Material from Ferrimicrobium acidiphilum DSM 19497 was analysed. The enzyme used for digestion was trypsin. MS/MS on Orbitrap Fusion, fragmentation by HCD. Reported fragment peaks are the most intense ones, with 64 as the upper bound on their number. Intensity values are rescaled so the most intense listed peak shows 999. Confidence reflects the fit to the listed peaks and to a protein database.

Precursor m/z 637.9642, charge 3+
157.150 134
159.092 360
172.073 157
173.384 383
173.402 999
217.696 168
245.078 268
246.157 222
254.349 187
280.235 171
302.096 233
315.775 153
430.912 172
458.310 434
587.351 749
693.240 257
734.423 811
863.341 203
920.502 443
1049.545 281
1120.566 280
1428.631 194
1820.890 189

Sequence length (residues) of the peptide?
Peptide length = 16 residues.

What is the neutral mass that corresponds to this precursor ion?
Evaluating 3 × (m/z − 1.00728) gives 1910.871 Da.

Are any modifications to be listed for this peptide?
The answer is no.

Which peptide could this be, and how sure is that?
1) DEGFDEVAEWFEVLAR	99%

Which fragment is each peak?
y2 at 246.157 | y4 at 458.310 | y5 at 587.351 | y6 at 734.423 | y7 at 920.502 | y8 at 1049.545 | b2 at 245.078 | b3 at 302.096 | b6 at 693.240 | b8 at 863.341 | imm(W) at 159.092